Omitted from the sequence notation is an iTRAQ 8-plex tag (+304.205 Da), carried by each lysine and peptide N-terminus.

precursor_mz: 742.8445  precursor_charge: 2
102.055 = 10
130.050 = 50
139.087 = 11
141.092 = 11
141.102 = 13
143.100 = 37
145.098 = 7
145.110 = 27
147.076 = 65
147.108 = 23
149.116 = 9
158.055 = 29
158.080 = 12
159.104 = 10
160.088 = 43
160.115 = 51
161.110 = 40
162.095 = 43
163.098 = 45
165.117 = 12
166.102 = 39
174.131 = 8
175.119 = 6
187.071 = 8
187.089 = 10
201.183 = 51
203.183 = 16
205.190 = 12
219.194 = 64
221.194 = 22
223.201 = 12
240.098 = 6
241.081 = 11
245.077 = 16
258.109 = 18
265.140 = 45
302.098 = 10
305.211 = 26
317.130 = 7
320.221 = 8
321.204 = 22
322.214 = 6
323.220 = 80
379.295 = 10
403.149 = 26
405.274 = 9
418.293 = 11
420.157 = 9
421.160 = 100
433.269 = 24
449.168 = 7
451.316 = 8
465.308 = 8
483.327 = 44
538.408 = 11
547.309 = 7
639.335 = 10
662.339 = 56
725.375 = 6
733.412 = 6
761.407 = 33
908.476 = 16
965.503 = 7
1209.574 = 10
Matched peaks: imm E at 102.055, y1-NH3 at 130.050, y1 at 147.076, y2-H2O at 258.109, int. GED at 302.098, whole tag at 305.211, a1 at 405.274, b1 at 433.269, int. FGED at 449.168, b2 at 547.309, b3 at 662.339, a4 at 733.412, b4 at 761.407, b5 at 908.476, b6 at 965.503, b8 at 1209.574
Ranked matches:
  QNDVFGEDEQ (prob. 99%)
Chemical formula: C55[13C]7H93N16[15N]O25
Mass error: +0.7 ppm
Explained intensity: 24%
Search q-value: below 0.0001
Neutral mass: 1483.674 Da
Residues the ladder does not order: E7-D8

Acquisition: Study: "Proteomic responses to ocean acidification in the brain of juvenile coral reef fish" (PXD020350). Species of origin: Acanthochromis polyacanthus. Recorded for this sample: material: whole brain; time: juvenile, 5 weeks old; extract: protein, tryptic peptides, SCX fractionated; mixed channels: control and elevated CO2 (short-term, long-term, inter-generational) for sensitive and tolerant parental phenotypes. Digestion enzyme: trypsin. Instrument: Q Exactive HF.